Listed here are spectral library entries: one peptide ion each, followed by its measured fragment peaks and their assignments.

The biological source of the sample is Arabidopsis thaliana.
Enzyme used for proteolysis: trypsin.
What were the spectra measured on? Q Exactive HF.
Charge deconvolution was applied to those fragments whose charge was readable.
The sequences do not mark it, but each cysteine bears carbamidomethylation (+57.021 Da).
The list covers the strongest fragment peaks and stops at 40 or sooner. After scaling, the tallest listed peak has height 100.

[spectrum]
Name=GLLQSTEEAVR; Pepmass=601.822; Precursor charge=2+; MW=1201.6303
| peak_mz | INTENSITY | Ion |
| --- | --- | --- |
| 84.0454 | 3 | E-H2O immonium |
| 86.0970 | 66 | L/I immonium |
| 101.0713 | 7 | Q immonium |
| 110.0714 | 12 |  |
| 129.1023 | 3 |  |
| 131.1179 | 10 |  |
| 136.0757 | 3 |  |
| 143.1180 | 26 | a2 |
| 147.1127 | 4 |  |
| 171.1128 | 28 | b2 |
| 175.1194 | 13 | y1 |
| 185.1653 | 5 |  |
| 199.1808 | 4 |  |
| 216.0979 | 3 | internal-QS |
| 223.1553 | 12 |  |
| 225.1235 | 5 |  |
| 239.1755 | 8 |  |
| 242.1502 | 32 | internal-LQ |
| 251.1500 | 6 |  |
| 262.1388 | 3 |  |
| 274.1868 | 4 | y2 |
| 284.1967 | 17 | b3 |
| 301.2232 | 6 |  |
| 333.1776 | 2 |  |
| 345.2242 | 6 | y3 |
| 474.2679 | 11 | y4 |
| 498.7592 | 2 |  |
| 516.7674 | 5 | y9(2+) |
| 704.3570 | 28 | y6 |
| 755.3722 | 5 |  |
| 773.3757 | 5 | y7-H2O |
| 791.3890 | 100 | y7 |
| 901.4378 | 33 | y8-H2O |
| 902.4234 | 20 | y8-NH3 |
| 919.4481 | 61 | y8 |
| 951.4983 | 7 |  |
| 1014.5100 | 11 |  |
| 1032.5291 | 17 | y9 |
| 1064.5785 | 4 |  |
| 1201.6539 | 38 |  |
ID confidence: very high

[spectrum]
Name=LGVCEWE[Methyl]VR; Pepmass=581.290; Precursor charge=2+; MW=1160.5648
| peak_mz | INTENSITY | Ion |
| --- | --- | --- |
| 84.0450 | 2 | E-H2O immonium |
| 86.0970 | 50 | L/I immonium |
| 117.1026 | 3 |  |
| 120.0811 | 12 |  |
| 129.1025 | 9 | internal-GV-CO |
| 133.0429 | 9 | C(cam) immonium |
| 133.0609 | 4 |  |
| 136.0760 | 5 |  |
| 143.1177 | 4 | a2 |
| 147.1129 | 4 |  |
| 157.0970 | 5 | internal-GV |
| 171.1127 | 22 | b2 |
| 175.1189 | 15 | y1 |
| 185.1648 | 9 |  |
| 187.1439 | 19 |  |
| 197.1278 | 3 |  |
| 199.1803 | 4 |  |
| 213.1597 | 4 |  |
| 215.1389 | 6 |  |
| 225.1594 | 4 |  |
| 243.0798 | 2 |  |
| 260.1069 | 5 | internal-VC |
| 270.1807 | 7 | b3 |
| 274.1870 | 7 | y2 |
| 290.0802 | 7 | internal-CE |
| 317.1273 | 3 | internal-GVC |
| 417.2462 | 11 | y3 |
| 437.6994 | 5 | y6-H2O(2+) |
| 476.1595 | 2 | internal-CEW |
| 496.2375 | 4 | y7(2+) |
| 603.3253 | 32 | y4 |
| 725.3755 | 2 |  |
| 732.3662 | 36 | y5 |
| 753.3745 | 4 |  |
| 831.4335 | 4 |  |
| 842.4228 | 8 |  |
| 892.3983 | 100 | y6 |
| 951.4718 | 4 |  |
| 991.4631 | 9 | y7 |
| 1048.4869 | 37 | y8 |
ID confidence: high